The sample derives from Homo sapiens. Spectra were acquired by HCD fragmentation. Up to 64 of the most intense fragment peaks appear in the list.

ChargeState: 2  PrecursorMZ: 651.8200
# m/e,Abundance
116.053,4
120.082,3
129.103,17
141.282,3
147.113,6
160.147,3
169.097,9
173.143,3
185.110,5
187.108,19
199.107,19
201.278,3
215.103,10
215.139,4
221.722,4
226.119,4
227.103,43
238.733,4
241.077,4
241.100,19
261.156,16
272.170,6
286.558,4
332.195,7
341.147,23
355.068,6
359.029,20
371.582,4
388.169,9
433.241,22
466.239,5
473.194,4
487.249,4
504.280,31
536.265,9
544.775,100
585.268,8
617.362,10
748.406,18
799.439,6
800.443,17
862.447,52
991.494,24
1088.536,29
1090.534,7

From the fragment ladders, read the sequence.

Neutral precursor mass: 1301.625 Da, from m/z 651.8200 at charge 2+.

From the C-terminus, the y series, with water plus one proton (19.018) as its origin:
y1 147.113: +128.095 = K
y2 261.156: +114.043 = N
y3 332.195: +71.039 = A
y4 433.241: +101.046 = T
y5 504.280: +71.039 = A
y6 617.362: +113.082 = L/I
y7 748.406: +131.044 = M
y8 862.447: +114.041 = N
y9 991.494: +129.047 = E
y10 1088.536: +97.042 = P
The whole peptide (MH+) lies 214.10 above the last y ion, matching maybe D + V; order not shown

These steps get as far as <214.10>PENMLATANK, leaving the gaps open. I and L are not distinguished.

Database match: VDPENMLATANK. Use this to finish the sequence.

The gap of 214.10 is VD, calculated 214.095.
Whole peptide: calculated 1301.629 Da, measured 1301.625.

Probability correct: 99%
Annotated peaks: 129.103 y1-H2O; 147.113 y1; 187.108 a2; 199.107 internal PE-CO; 215.103 b2; 227.103 internal PE; 261.156 y2; 332.195 y3; 341.147 internal PEN; 433.241 y4; 487.249 y5-NH3; 504.280 y5; 536.265 y10-NH3 2+; 544.775 y10 2+; 585.268 internal PENML; 617.362 y6; 748.406 y7; 862.447 y8; 991.494 y9; 1088.536 y10